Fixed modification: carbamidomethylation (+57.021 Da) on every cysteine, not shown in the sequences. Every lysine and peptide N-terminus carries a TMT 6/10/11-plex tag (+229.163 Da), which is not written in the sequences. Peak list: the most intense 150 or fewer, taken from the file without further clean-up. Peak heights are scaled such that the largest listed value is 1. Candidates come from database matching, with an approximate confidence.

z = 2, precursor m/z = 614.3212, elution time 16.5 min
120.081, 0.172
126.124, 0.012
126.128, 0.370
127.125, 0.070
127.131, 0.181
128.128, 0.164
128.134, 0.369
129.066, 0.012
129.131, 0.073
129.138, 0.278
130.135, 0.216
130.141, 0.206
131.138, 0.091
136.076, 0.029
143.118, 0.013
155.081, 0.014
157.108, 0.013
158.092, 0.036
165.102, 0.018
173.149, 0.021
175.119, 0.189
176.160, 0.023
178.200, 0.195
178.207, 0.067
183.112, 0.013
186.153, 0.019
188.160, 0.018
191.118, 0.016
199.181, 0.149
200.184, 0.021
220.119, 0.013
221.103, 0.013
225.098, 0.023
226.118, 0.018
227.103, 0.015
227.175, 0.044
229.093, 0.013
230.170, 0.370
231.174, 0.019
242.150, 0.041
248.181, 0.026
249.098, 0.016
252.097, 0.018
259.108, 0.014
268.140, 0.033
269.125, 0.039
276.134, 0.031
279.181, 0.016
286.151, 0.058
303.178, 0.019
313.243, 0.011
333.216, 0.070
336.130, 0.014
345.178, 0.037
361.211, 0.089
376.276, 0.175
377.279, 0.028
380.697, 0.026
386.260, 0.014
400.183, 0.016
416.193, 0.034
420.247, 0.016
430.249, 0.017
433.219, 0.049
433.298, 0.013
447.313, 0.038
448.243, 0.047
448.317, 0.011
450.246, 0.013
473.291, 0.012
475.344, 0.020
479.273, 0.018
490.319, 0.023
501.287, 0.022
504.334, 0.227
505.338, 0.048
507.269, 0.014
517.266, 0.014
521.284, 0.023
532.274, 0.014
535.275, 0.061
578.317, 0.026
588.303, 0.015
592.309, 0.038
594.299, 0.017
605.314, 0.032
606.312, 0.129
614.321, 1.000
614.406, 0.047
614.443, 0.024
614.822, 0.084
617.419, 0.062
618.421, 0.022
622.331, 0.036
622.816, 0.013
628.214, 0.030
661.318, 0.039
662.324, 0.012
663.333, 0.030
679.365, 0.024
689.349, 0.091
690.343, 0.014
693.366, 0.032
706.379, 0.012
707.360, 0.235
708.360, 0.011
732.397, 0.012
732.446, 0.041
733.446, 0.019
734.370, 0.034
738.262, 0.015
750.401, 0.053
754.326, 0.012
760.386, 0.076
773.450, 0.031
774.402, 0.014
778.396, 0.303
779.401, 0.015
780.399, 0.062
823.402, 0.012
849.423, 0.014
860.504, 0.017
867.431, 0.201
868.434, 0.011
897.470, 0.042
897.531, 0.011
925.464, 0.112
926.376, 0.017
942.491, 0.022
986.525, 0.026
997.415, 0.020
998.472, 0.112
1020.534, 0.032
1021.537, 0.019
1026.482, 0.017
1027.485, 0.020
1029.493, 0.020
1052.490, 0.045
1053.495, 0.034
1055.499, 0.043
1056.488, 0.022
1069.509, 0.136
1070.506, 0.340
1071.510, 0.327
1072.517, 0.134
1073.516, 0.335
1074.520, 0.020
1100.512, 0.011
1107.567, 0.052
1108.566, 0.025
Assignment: MSSATAFQR (very strong, 99%)
Mods: only the fixed ones; Chemical formula: C49[13C]4H87N14[15N]O16S; Calculated monoisotopic mass: 1226.6280 Da; Cleavages seen: 8 of 8; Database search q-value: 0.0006; Species: Mus musculus; Cleavage: one end was not made by the enzyme; Order taken from the database: none
Annotation: 614.321 p 2+, 230.170 tag ion, 126.128 reporter, 128.134 reporter, 778.396 b_6, 129.138 reporter, 707.360 b_5, 130.135 reporter, 130.141 reporter, 867.431 y_8, 175.119 y_1, 127.131 reporter, 120.081 F immonium, 128.128 reporter, 606.312 b_4, 925.464 b_7, 689.349 b_5-H2O, 131.138 reporter, 361.211 b_1, 614.822 p 2+ iso1, 760.386 b_6-H2O, 129.131 reporter, 127.125 reporter, 333.216 a_1, 780.399 y_7, 535.275 b_3, 286.151 y_2-NH3, 750.401 a_6, 433.219 y_3-NH3, 448.243 b_2, 897.470 a_7, 158.092 y_1-NH3, 622.331 y_5, 693.366 y_6, 605.314 p-H2O 2+, 578.317 a_4, 679.365 a_5, 521.284 y_4, 303.178 y_2, 231.174 tag ion iso1, 420.247 a_2, 779.401 b_6 iso1, 588.303 b_4-H2O, 849.423 y_8-H2O, 517.266 b_3-H2O, 157.108 y_1-H2O, 450.246 y_3, 126.124 reporter, 708.360 b_5 iso1, 868.434 y_8 iso1

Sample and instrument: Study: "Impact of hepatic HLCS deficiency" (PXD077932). The origin of the sample is Mus musculus. Sample conditions: run type: fraction series; material: liver; genotype: Hlcs floxed; time: 24 h fasted; tmt mix: eGFP-injected control and iCre-injected Hlcs liver knockout; fraction: 1. Proteins were subjected to digestion with trypsin. Data were collected with HCD fragmentation on Orbitrap Fusion Lumos.